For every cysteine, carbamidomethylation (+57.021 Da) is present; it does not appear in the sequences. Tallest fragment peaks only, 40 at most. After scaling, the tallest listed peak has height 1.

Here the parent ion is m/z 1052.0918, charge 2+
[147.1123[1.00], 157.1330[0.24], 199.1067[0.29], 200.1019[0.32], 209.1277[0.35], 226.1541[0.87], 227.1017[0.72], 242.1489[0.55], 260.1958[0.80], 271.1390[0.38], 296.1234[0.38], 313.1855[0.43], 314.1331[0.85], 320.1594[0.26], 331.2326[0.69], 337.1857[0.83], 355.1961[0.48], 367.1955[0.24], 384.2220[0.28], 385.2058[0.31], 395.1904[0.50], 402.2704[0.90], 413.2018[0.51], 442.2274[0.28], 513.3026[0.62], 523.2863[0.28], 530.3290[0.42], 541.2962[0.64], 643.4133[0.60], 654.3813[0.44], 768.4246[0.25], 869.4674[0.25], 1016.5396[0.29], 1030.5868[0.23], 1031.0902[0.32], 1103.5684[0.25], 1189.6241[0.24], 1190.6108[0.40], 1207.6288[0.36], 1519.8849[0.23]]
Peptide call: KPESVLNTFSSK[+43.0058]VLQAALK (confidence 0.85); or another sequence or form (confidence 0.15)
Modified residues: carbamylation on K12 | Formula: C94H159N25O29 | Precursor error: -2.1 ppm | Share of listed intensity explained: 84% | Precursor neutral mass: 2102.169 Da
Peak identities:
y1	147.11
internal PE-28	199.11
internal QA	200.10
b2-17	209.13
b2	226.15
internal PE	227.10
internal LQ	242.15
y2	260.20
internal QAA	271.14
internal PES-18	296.12
internal LQA	313.19
internal PES	314.13
y3	331.23
b3-18	337.19
b3	355.20
internal LQAA	384.22
y4	402.27
internal PESV	413.20
b4	442.23
y5-17	513.30
b5-18	523.29
y5	530.33
b5	541.30
y6	643.41
b6	654.38
b7	768.42
b8	869.47
b9	1016.54
b10	1103.57
b11	1190.61

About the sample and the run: Protein cleavage by trypsin. Precursors were fragmented using HCD.